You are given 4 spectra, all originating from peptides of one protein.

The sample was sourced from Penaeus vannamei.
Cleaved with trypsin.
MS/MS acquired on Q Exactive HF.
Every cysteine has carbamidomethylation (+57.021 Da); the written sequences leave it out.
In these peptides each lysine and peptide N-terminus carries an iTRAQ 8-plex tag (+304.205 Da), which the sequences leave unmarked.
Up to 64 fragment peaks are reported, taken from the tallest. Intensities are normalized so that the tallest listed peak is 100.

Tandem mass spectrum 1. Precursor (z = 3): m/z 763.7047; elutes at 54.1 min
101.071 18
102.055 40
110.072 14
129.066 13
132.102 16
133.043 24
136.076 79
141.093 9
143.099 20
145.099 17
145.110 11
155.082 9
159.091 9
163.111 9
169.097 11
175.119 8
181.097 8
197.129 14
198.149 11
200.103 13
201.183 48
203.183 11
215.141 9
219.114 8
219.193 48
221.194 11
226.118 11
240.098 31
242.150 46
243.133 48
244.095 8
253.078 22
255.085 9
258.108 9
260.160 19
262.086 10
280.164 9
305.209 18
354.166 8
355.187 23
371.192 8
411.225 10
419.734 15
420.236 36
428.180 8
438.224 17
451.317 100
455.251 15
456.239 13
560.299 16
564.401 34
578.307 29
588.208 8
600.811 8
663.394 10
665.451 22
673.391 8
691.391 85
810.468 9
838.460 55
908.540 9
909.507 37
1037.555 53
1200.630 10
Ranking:
1. DGTLFAQYCSDGPALEQL | secure, 99%
Fragment assignments:
ion	m/z
y1	132.102
y2	260.160
b1	420.236
b3	578.307
b4	691.391
b5	838.460
b6	909.507
b7	1037.555
b8	1200.630
y2-H2O	242.150
y2-NH3	243.133
y3-H2O	371.192
b3-H2O	560.299
a4	663.394
a5	810.468
internal GPA	226.118
internal PALE	411.225
imm Q	101.071
imm E	102.055
imm C(cam)	133.043
imm Y	136.076

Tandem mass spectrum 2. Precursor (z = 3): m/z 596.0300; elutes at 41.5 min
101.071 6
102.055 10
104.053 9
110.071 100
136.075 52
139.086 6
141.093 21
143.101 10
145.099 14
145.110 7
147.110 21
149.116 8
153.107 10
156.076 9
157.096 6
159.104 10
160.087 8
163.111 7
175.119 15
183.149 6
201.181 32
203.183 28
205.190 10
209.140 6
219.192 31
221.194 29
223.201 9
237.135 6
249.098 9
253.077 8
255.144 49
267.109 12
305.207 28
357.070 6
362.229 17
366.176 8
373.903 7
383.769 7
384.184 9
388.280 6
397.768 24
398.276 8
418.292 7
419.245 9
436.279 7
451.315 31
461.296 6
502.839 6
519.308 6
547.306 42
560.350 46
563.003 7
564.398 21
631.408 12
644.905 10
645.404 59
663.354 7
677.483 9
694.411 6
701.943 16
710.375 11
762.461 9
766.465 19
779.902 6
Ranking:
1. GKPIDAVIEHV | secure, 99%
Fragment assignments:
ion	m/z
y2	255.144
y3	384.184
b1	362.229
b2²⁺	397.768
b4²⁺	502.839
b5²⁺	560.350
b7²⁺	645.404
b8²⁺	701.943
b9²⁺	766.465
y2-H2O	237.135
y3-H2O	366.176
imm E	102.055
imm H	110.071

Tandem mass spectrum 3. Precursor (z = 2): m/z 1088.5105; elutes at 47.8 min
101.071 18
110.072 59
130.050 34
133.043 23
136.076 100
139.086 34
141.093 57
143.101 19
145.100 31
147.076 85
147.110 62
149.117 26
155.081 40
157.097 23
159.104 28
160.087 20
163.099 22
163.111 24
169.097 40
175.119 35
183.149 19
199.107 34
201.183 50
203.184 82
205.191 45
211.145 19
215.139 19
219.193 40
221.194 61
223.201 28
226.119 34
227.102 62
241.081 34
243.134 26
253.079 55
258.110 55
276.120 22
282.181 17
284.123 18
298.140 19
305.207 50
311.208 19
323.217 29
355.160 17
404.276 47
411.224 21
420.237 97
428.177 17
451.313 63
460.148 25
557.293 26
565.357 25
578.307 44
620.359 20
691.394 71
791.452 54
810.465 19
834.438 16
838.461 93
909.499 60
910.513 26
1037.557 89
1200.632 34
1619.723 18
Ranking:
1. DGTLFAQYCSDGPALEQ | secure, 99%
Fragment assignments:
ion	m/z
y1	147.076
y2	276.120
y5	557.293
b1	420.237
b3	578.307
b4	691.394
b5	838.461
b6	909.499
b7	1037.557
b8	1200.632
b12	1619.723
y1-NH3	130.050
y2-H2O	258.110
a5	810.465
internal GPA	226.119
internal PAL	282.181
internal PALE	411.224
imm Q	101.071
imm C(cam)	133.043
imm Y	136.076

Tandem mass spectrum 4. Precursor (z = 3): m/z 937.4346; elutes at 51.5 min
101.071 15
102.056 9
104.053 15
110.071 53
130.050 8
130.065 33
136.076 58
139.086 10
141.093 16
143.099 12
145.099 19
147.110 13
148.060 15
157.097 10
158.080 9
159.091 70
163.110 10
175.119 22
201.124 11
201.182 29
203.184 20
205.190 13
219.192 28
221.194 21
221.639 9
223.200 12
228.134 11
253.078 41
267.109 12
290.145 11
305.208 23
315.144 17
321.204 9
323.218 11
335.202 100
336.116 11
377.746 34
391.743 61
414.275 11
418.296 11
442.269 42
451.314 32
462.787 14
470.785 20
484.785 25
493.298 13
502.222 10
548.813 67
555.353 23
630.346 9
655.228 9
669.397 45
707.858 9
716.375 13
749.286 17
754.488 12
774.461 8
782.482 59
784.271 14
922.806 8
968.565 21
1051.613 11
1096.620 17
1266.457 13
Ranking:
1. HLNIWQYGDITDDDAHEFGME | probable, 90%
Fragment assignments:
ion	m/z
y1	148.060
y3	336.116
y6	749.286
y11	1266.457
b1	442.269
b1²⁺	221.639
b2	555.353
b3	669.397
b3²⁺	335.202
b4	782.482
b4²⁺	391.743
b5	968.565
b5²⁺	484.785
b6	1096.620
b6²⁺	548.813
b7²⁺	630.346
b9²⁺	716.375
y1-H2O	130.050
b9-NH3²⁺	707.858
a1	414.275
a4	754.488
internal LN	228.134
internal HE	267.109
internal WQ	315.144
imm Q	101.071
imm E	102.056
imm M	104.053
imm H	110.071
imm Y	136.076
imm W	159.091

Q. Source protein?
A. Staphylococcal nuclease domain-containing protein 1 (C7M84_008091, A0A423TAD8).

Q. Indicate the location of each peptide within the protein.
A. GKPIDAVIEHV (183-193), DGTLFAQYCSDGPALEQ (1012-1028), DGTLFAQYCSDGPALEQL (1012-1029), HLNIWQYGDITDDDAHEFGME (1205-1225).

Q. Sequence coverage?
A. The covered part amounts to 50 of 1226 residues (4%).